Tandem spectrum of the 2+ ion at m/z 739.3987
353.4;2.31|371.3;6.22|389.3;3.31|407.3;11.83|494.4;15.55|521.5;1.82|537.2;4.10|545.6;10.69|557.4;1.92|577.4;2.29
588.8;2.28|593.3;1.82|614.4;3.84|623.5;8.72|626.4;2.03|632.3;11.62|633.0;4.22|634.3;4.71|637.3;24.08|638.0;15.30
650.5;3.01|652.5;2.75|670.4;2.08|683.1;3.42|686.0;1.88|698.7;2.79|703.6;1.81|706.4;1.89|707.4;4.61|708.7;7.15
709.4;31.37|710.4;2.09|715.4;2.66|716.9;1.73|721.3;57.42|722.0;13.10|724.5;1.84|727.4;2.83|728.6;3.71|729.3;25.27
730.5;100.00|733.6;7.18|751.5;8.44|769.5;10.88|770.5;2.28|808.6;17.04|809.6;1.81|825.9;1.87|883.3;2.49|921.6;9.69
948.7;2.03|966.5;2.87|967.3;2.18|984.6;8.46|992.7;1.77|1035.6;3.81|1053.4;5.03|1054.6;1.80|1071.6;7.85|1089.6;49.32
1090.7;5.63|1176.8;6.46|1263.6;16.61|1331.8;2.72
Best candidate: LTSSPALVNTSPYK
Conf.: 99%
Chemical formula: C66H108N16O22; Monoisotopic mass: 1476.7824 Da; Order not fixed by the main ion series: P5-A6, N9-T10, P12-Y13
Fragment matches:
- precursor-H2O++, 730.5
- y10, 1089.6
- y6, 709.4
- y7, 808.6
- y12, 1263.6
- y4, 494.4
- y3, 407.3
- y12++, 632.3
- b8, 769.5
- y10++, 545.6
- y8, 921.6
- y12-H2O++, 623.5
- b10, 984.6
- b8-H2O, 751.5
- y11, 1176.8
- b4-H2O, 371.3
- y10 isotope, 1090.7
- y13++, 683.1
- b10-H2O, 966.5
- b7-H2O, 652.5
- b13, 1331.8
- y5-H2O, 577.4
- b8 isotope, 770.5
- b10-H2O isotope, 967.3
- y6 isotope, 710.4
- b7, 670.4
- y7 isotope, 809.6

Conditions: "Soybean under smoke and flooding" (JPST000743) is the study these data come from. Experimental condition: organism: Glycine max. Enzymatic digestion was performed using trypsin. What were the spectra measured on? LTQ Orbitrap. The fragment scans are low resolution (about ±0.5 m/z).